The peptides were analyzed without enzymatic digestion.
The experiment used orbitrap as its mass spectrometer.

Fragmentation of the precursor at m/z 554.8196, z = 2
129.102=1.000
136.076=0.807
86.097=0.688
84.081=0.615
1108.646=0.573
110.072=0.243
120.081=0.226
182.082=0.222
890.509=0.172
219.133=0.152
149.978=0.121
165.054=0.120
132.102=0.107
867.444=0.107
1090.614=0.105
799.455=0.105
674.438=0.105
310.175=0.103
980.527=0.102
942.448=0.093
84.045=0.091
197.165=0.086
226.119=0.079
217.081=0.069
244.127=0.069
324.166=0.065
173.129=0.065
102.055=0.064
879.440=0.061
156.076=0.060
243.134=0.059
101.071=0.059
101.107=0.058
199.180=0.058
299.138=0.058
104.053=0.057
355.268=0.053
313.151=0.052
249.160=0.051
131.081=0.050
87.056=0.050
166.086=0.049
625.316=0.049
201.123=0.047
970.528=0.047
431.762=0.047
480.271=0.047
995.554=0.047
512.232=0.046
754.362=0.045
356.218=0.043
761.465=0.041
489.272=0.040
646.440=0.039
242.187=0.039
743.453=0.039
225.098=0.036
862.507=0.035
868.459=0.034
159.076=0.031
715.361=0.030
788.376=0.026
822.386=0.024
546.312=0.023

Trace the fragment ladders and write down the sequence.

A precursor at m/z 554.8196 with charge 2+ means a neutral mass of 1107.625 Da.

y ladder, starting at 19.018 for water plus a proton, read from the C-terminus:
y1 182.082: +163.064 = Y
y2 310.175: +128.093 = K
y4 512.232: +202.057 = a gap that fits D + S (order open)
y5 625.316: +113.084 = L/I
y6 754.362: +129.046 = E
y7 867.444: +113.082 = L/I
y8 980.527: +113.083 = L/I
Between the last y ion and the whole peptide (MH+): 128.10 = K

b series, N-terminal residue first, counted from a proton (1.007):
b2 242.187: +241.180 = a gap that fits K + L/I (order open)
b3 355.268: +113.081 = L/I
b 799.455: +444.187 = residues not identified by this step
Remainder from the last b ion to MH+ minus water: 291.17 = a gap that fits K + Y (order open)

Sequence with mass gaps: KLLEL[202.057]KY. L is written for L/I.

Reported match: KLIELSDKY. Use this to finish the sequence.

SD accounts for the 202.057 gap (calc. 202.059).
Its calculated mass is 1107.618 Da, and the precursor gives 1107.625.

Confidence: 90%
Peak assignments:
* 84.05 = immonium E-H2O
* 84.08 = immonium K-NH3
* 86.10 = immonium L/I
* 101.11 = a1
* 102.06 = immonium E
* 136.08 = immonium Y
* 182.08 = y1
* 242.19 = b2
* 310.18 = y2
* 355.27 = b3
* 356.22 = int. LIE
* 512.23 = y4
* 625.32 = y5
* 754.36 = y6
* 799.46 = b7
* 867.44 = y7
* 980.53 = y8